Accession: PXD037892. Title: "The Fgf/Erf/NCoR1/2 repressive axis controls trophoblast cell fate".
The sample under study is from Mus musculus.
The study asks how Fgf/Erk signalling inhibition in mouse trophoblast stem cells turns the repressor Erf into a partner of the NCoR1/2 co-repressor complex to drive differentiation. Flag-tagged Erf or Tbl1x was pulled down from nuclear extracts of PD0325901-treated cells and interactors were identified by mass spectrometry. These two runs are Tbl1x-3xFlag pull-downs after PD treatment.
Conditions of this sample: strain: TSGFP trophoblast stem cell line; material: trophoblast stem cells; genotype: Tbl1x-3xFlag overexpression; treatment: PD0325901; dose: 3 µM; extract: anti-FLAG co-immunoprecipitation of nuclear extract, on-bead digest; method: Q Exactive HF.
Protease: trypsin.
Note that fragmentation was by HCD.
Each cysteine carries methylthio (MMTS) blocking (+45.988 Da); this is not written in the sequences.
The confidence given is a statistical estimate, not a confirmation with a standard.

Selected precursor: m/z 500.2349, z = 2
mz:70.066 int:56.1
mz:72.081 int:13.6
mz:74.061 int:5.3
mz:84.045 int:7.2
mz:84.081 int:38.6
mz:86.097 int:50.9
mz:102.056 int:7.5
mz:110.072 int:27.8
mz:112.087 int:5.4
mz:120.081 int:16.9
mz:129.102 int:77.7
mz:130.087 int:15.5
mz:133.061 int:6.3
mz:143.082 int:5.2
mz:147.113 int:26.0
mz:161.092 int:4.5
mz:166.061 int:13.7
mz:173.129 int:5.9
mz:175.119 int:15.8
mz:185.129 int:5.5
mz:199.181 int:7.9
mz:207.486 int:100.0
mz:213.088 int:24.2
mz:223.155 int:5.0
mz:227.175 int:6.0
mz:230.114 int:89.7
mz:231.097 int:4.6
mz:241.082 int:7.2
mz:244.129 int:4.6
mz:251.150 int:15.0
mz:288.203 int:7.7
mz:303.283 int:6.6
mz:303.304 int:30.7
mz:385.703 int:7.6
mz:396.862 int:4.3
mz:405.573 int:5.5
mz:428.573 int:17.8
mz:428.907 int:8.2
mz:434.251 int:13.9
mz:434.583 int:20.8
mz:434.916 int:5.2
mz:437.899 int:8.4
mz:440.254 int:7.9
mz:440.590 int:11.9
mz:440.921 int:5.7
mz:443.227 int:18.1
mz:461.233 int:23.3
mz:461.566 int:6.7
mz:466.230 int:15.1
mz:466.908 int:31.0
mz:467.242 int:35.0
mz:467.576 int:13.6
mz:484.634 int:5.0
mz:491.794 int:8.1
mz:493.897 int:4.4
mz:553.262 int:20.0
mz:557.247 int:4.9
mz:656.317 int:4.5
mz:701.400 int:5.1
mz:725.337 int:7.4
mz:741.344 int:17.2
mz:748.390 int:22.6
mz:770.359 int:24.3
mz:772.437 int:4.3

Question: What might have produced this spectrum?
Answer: FANHSVNPN
Confidence in the match: 0.95
Lower-ranked matches: n/a

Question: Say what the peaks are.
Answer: y2 (230.114), imm P (70.066), imm H (110.072), b7 (770.359), y2-NH3 (213.088), y4 (443.227), imm F (120.081), imm V (72.081), y1 (133.061), b5 (557.247), b6 (656.317)

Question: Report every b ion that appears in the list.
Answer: b5, b6 and b7.

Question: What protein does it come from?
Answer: Histone-lysine N-methyltransferase EZH1 (Ezh1, P70351), residues 687 to 695; it is shared, with other genes numbering 1.

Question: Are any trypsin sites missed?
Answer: No.